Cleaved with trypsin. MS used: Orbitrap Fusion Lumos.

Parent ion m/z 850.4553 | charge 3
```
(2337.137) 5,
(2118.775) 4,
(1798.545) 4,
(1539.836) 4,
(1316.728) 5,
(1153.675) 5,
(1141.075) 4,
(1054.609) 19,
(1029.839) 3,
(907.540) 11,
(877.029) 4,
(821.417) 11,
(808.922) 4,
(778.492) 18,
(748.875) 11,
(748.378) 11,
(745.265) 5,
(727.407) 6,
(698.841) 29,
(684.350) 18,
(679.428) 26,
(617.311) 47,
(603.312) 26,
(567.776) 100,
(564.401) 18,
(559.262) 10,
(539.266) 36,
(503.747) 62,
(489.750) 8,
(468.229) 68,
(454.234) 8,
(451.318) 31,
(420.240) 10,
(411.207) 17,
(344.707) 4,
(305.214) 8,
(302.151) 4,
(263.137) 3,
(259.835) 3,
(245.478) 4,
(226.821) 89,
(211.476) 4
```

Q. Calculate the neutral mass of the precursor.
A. 2548.344 Da; that is (m/z − 1.00728) times 3.

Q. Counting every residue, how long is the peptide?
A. 17 residues.

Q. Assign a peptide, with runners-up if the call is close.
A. (tmtpro)-N(deam)TYHNAAGVYVFEVDLK(tmtpro) [0.99]

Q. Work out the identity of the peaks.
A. 451.318 [y1], 564.401 [y2], 679.428 [y3], 778.492 [y4], 907.540 [y5], 1054.609 [y6], 1153.675 [y7], 1316.728 [y8], 420.240 [b1], 684.350 [b3], 411.207 [b4++], 468.229 [b5++], 503.747 [b6++], 539.266 [b7++], 567.776 [b8++], 617.311 [b9++], 698.841 [b10++], 748.378 [b11++], 559.262 [b8-NH3++], 263.137 [internal VY], 305.214 [whole tag], 748.875 [b11++ 13C]

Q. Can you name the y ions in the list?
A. y1, y2, y3, y4, y5, y6, y7 and y8.

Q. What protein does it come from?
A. Large ribosomal subunit protein uL23 (rplW, Q6MJ16), residues 14 to 30.

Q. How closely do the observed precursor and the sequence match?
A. m/z (calc) = 850.4559; error = -0.7 ppm.

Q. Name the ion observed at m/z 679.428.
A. Ion y3 is the peak at m/z 679.428: the last 3 residues (DLK), charge 1+.